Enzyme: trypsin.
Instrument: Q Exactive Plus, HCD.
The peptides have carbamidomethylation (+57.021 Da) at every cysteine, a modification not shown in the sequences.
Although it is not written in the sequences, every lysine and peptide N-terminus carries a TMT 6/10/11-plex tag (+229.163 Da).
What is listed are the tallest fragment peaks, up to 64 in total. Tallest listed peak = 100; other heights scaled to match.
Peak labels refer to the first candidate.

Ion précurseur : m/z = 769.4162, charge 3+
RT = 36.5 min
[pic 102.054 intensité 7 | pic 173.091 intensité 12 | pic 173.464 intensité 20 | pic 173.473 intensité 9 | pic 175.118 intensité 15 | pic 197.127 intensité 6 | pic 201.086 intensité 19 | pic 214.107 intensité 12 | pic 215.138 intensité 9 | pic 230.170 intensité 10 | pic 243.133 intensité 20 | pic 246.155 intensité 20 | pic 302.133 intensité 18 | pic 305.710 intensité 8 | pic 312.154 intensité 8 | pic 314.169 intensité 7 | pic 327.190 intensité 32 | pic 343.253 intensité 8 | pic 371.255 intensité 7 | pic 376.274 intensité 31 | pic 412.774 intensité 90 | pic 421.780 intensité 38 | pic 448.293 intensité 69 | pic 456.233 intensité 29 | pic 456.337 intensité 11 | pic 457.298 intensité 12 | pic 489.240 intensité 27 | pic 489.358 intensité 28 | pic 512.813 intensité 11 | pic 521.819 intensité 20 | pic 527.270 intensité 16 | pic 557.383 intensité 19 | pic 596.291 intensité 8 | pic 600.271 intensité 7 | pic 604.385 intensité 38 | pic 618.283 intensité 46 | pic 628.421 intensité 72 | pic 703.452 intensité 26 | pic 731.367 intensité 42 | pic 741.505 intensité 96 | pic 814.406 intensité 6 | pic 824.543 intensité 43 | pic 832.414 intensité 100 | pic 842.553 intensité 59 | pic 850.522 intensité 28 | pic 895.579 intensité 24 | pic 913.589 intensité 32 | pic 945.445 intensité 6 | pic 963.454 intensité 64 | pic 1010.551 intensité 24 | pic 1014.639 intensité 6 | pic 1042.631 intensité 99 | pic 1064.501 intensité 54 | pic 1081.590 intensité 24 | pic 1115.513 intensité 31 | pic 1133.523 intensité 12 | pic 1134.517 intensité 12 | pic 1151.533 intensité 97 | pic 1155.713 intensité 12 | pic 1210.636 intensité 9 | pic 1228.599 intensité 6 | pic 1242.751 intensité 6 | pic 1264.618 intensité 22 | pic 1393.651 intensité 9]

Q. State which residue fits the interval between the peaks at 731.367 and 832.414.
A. Subtraction gives 101.047, which matches the residue mass of threonine (T) (101.048).

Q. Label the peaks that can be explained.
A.
y1: 175.118
y2: 246.155
y4: 489.240
y5: 618.283
y6: 731.367
y7: 832.414
y8: 963.454
y9: 1064.501
y10: 1151.533
y11: 1264.618
y12: 1393.651
b1: 343.253
b2: 456.337
b3: 557.383
b4: 628.421
b5: 741.505
b6: 842.553
b7: 913.589
b8: 1042.631
b9: 1155.713
b10: 1242.751
y5-H2O: 600.271
y7-H2O: 814.406
y8-H2O: 945.445
y10-H2O: 1133.523
b6-H2O: 824.543
b7-H2O: 895.579
a8: 1014.639
int. TA: 173.091
int. IT-H2O: 197.127
int. AE: 201.086
int. IT: 215.138
int. EL: 243.133
int. TAE: 302.133
int. AEL: 314.169
E immonium: 102.054
whole tag: 230.170
y10-H2O M+1: 1134.517

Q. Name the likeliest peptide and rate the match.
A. IITALTAELSTMTIENEAR
Confidence: 0.99

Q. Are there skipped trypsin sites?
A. It has none.

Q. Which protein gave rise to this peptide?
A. Ribosomal protein s13-like protein (CTHT_0029240, G0S836, Chaetomium thermophilum), residues 52 to 70.